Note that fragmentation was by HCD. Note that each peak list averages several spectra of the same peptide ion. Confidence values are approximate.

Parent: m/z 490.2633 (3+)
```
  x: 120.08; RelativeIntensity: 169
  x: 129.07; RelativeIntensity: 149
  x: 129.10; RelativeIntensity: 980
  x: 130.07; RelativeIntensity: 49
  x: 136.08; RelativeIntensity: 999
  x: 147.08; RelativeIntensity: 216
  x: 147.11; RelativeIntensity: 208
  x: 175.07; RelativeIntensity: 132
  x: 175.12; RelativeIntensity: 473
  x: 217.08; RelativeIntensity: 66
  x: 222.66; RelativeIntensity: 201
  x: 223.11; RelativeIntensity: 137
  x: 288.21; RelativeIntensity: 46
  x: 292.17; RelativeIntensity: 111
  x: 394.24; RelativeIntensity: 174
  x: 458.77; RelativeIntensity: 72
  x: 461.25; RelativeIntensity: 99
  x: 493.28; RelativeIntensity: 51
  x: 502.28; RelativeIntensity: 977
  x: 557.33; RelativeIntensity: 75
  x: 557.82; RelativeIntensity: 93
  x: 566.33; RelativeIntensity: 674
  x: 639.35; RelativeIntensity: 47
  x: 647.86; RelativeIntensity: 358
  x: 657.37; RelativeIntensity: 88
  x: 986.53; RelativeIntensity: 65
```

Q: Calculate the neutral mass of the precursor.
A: That works out to 1467.768 Da: (m/z − 1.00728) × 3.

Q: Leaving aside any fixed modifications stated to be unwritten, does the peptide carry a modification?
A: No, none.

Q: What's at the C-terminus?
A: Arginine (R).

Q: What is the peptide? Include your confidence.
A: SSYKSEITELRR (0.99)

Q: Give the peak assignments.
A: [(175.12, "y1"), (222.66, "y3^2+"), (394.24, "y6^2+"), (458.77, "y7^2+"), (502.28, "y8^2+"), (566.33, "y9^2+"), (461.25, "y11^3+"), (175.07, "b2"), (657.37, "y5-17"), (986.53, "y8-17"), (493.28, "y8-18^2+"), (557.33, "y9-18^2+"), (557.82, "y9-17^2+"), (639.35, "y10-17^2+"), (147.08, "a2"), (217.08, "SE internal"), (292.17, "YK internal"), (136.08, "imm(Y)")]